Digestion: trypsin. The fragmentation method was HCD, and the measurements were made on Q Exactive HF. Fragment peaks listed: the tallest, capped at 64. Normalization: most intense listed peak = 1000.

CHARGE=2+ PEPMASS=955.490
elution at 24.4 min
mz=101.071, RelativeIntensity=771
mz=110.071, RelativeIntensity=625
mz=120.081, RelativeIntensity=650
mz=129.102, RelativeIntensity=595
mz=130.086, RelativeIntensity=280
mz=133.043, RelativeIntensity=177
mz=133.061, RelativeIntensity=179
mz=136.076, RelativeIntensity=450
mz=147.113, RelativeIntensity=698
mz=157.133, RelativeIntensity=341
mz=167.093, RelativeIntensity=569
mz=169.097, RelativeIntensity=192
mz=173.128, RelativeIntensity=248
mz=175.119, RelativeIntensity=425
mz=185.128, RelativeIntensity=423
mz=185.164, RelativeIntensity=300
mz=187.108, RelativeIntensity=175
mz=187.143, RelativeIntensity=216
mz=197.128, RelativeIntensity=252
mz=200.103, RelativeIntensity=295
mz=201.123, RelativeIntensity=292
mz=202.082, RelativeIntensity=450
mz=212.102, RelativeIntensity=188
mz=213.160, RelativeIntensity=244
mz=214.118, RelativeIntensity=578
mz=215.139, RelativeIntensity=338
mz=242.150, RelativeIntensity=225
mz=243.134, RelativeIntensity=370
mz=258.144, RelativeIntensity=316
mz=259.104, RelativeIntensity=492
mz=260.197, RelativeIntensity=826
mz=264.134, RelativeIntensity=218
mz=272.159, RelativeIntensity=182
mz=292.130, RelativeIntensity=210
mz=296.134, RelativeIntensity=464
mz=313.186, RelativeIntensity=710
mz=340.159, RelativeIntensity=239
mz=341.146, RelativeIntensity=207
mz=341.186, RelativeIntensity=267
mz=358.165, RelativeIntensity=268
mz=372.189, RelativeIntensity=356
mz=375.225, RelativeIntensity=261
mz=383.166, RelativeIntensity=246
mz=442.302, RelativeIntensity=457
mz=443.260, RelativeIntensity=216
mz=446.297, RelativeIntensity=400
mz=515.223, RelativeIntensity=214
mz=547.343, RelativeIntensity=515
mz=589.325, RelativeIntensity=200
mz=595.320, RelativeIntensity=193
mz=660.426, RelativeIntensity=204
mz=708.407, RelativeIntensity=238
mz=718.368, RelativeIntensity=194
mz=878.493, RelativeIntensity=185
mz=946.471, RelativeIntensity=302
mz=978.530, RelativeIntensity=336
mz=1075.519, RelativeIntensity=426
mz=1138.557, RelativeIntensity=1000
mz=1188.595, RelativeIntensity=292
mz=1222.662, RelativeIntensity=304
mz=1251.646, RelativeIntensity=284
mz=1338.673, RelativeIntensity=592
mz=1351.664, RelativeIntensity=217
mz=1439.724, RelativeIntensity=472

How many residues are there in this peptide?
Residue count: 18.

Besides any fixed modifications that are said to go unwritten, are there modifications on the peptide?
Yes. Modification(s): carbamidomethylation on C9 and carbamidomethylation on C10.

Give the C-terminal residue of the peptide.
That is lysine (K).

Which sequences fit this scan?
VNSGLTSIC(cam)C(cam)SALTSVLK (almost certain, 99%)

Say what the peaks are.
y1-H2O = 129.102, y1-NH3 = 130.086, immonium C(cam) = 133.043, y1 = 147.113, b2 = 214.118, SGL internal = 258.144, NSG internal = 259.104, y2 = 260.197, GLT internal = 272.159, b4-H2O = 340.159, b4-NH3 = 341.146, NSGL internal = 372.189, y4 = 446.297, y5 = 547.343, y6 = 660.426, y9 = 978.530, y10 = 1138.557, y11 = 1251.646, y12 = 1338.673, y13 = 1439.724